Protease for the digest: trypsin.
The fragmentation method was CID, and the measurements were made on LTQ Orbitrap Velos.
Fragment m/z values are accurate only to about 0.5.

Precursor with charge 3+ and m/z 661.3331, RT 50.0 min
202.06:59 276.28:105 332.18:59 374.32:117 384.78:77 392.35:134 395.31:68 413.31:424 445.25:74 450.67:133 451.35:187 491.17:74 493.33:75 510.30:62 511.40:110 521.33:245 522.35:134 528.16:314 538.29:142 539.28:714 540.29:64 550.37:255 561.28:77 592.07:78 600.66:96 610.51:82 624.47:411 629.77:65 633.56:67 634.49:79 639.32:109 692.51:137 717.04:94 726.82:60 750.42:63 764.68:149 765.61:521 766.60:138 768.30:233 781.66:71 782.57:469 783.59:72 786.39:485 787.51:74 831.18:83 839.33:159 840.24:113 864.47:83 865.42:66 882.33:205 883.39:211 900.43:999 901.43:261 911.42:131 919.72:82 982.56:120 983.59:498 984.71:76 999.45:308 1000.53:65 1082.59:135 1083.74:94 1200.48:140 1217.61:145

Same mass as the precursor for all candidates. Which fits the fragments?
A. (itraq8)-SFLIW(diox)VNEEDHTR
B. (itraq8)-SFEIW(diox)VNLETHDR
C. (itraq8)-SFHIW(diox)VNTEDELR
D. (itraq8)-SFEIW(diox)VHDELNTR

Pick A, (itraq8)-SFLIW(diox)VNEEDHTR. Ion matches (b and y): 13 for A, 6 for B, 5 for C and 7 for D.

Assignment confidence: high, 90%
Peaks accounted for: 276.28 -> y2 | 413.31 -> y3 | 528.16 -> y4 | 786.39 -> y6 | 900.43 -> y7 | 450.67 -> y7 2+ | 999.45 -> y8 | 1217.61 -> y9 | 392.35 -> b1 | 539.28 -> b2 | 765.61 -> b4 | 983.59 -> b5 | 1082.59 -> b6 | 395.31 -> y3-H2O | 510.30 -> y4-H2O | 639.32 -> y5-H2O | 384.78 -> y6-H2O 2+ | 883.39 -> y7-NH3 | 1200.48 -> y9-NH3 | 521.33 -> b2-H2O | 634.49 -> b3-H2O | 511.40 -> a2 | 624.47 -> a3 | 540.29 -> b2 iso1 | 766.60 -> b4 iso1 | 787.51 -> y6 iso1 | 901.43 -> y7 iso1 | 984.71 -> b5 iso1 | 1000.53 -> y8 iso1 | 1083.74 -> b6 iso1